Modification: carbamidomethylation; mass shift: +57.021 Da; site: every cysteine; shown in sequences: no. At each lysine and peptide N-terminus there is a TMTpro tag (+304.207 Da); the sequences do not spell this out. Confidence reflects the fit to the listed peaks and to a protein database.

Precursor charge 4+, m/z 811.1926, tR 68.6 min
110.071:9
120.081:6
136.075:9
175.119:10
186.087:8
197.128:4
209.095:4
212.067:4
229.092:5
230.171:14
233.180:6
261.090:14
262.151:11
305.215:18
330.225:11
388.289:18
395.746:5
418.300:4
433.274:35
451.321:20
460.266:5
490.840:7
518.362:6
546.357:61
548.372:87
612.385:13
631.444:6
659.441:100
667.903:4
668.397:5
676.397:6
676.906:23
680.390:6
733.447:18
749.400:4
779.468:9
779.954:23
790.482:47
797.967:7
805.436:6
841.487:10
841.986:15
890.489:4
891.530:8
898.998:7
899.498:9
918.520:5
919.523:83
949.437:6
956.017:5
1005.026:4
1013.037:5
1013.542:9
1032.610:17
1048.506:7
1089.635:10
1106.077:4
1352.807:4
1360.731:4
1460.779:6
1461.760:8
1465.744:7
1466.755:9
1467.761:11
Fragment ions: 451.321 -> y1 +K, 548.372 -> y2 +P, 490.840 -> y3++ +K, 612.385 -> y5++ +EN, 1352.807 -> y6 +E, 676.906 -> y6++, 733.447 -> y7++ +I, 797.967 -> y8++ +E, 841.487 -> y9++ +S, 898.998 -> y10++ +D, 956.017 -> y11++ +N, 1013.037 -> y12++ +N, 433.274 -> b1 +Q, 546.357 -> b2 +L, 659.441 -> b3 +L, 790.482 -> b4 +M, 919.523 -> b5 +E, 1032.610 -> b6 +L, 1089.635 -> b7 +G, 667.903 -> y6-H2O++, 668.397 -> y6-NH3++, 890.489 -> y10-NH3++, 518.362 -> a2, 631.444 -> a3, 891.530 -> a5, 186.087 -> internal GQ, 229.092 -> internal NN, 261.090 -> internal ME, 676.397 -> internal ENK, 805.436 -> internal EENK, 305.215 -> tag ion, 841.986 -> y9++ isotope, 899.498 -> y10++ isotope, 1013.542 -> y12++ isotope
Peptide call: QLLMELGQNNDSEIEENKPK
Match confidence: firm
Formula: C121[13C]21H236N30[15N]6O46S; Theoretical neutral mass: 3240.7482 Da; Mass error: -2.1 ppm; Bond coverage: 18 of 19; From protein: Inositol hexakisphosphate and diphosphoinositol-pentakisphosphate kinase 2 (PPIP5K2, O43314); Position in protein: 439-458; Residues the ladder does not order: E16-N17

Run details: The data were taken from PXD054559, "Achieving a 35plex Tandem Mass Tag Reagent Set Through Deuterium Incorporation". Species: Homo sapiens. Experimental condition: material: cells. The digestion used trypsin. MS2 fragmentation method: HCD.